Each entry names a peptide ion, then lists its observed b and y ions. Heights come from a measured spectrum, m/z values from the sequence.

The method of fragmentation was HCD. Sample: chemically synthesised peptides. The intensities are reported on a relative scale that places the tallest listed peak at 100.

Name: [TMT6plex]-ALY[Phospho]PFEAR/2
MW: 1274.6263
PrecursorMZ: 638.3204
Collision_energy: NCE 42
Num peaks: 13
175.12 69 y1
246.16 100 y2
301.21 58 b1
375.20 12 y3
414.29 68 b2
522.27 3 y4
619.32 27 y5
657.32 81 b3
754.37 2 b4
862.35 6 y6
901.44 11 b5
975.43 9 y7
1030.48 6 b6

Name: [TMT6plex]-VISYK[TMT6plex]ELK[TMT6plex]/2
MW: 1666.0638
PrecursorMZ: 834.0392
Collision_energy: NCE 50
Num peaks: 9
329.24 100 b1
376.28 22 y1
442.32 36 b2
489.36 13 y2
529.35 30 b3
618.40 6 y3
692.42 7 b4
975.66 2 y4
1049.68 3 b5

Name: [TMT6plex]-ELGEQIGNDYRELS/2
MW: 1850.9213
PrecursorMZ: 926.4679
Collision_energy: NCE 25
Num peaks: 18
219.13 1 y2
359.21 19 b1
472.30 12 b2
504.28 3 y4
658.36 13 b4
667.34 100 y5
752.88 12 b11++
782.37 2 y6
786.42 8 b5
817.40 17 b12++
873.95 41 b13++
899.50 11 b6
953.43 8 y8
956.53 2 b7
1070.57 2 b8
1185.59 38 b9
1380.64 2 y12
1493.72 1 y13

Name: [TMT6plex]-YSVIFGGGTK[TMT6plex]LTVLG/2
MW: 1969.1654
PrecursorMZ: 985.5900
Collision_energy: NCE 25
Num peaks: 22
393.23 8 b1
480.27 5 b2
579.33 14 b3
692.42 21 b4
734.93 8 b10++
791.47 19 b11++
839.49 15 b5
842.00 29 b12++
859.58 2 y6
891.53 80 b13++
896.51 5 b6
948.07 100 b14++
953.53 5 b7
960.63 1 y7
1010.55 1 b8
1017.65 3 y8
1074.67 5 y9
1111.60 2 b9
1131.69 15 y10
1278.76 18 y11
1391.85 9 y12
1490.91 3 y13

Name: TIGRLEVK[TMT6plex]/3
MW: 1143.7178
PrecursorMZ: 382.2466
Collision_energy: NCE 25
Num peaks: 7
215.14 3 b2
376.28 7 y1
465.80 100 y6++
475.34 4 y2
522.34 19 y7++
670.39 1 b6
717.47 2 y4

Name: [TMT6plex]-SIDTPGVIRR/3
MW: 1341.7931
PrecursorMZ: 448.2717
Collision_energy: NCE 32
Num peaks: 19
175.12 49 y1
222.66 3 y3++
272.19 2 y4++
317.20 6 b1
331.22 5 y2
349.23 28 y6++
399.75 76 y7++
430.29 13 b2
444.30 8 y3
513.81 4 y9++
543.37 3 y4
545.31 100 b3
584.85 13 b9++
600.39 11 y5
646.36 24 b4
697.45 9 y6
798.49 3 y7
800.44 9 b6
899.50 4 b7

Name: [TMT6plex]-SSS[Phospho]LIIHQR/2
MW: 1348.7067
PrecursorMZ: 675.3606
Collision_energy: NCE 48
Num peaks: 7
175.12 100 y1
303.18 22 y2
317.20 31 b1
404.23 13 b2
440.24 22 y3
553.32 13 y4
779.49 4 y6

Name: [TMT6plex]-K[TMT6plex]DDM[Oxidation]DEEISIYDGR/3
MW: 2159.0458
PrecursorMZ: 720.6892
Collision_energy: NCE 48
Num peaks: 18
175.12 19 y1
232.14 100 y2
294.22 3 b1++
312.16 1 y5++
347.17 4 y3
351.73 20 b2++
409.24 33 b3++
510.23 4 y4
540.28 2 b5++
604.80 2 b6++
623.31 9 y5
669.32 1 b7++
702.46 1 b2
710.35 5 y6
817.48 2 b3
823.43 3 y7
952.47 1 y8
1081.52 2 y9

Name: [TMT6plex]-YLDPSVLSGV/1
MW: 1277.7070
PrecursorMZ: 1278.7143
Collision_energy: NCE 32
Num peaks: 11
393.23 16 b1
506.32 13 b2
621.34 100 b3
658.38 4 y7
718.40 2 b4
805.43 11 b5
886.49 3 y9
904.50 16 b6
1017.58 11 b7
1104.61 5 b8
1161.64 2 b9

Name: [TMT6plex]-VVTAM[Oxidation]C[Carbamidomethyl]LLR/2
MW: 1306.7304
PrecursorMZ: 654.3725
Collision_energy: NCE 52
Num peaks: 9
175.12 100 y1
288.20 11 y2
329.24 72 b1
401.29 18 y3
428.31 38 b2
529.35 46 b3
561.32 10 y4
600.39 42 b4
747.43 1 b5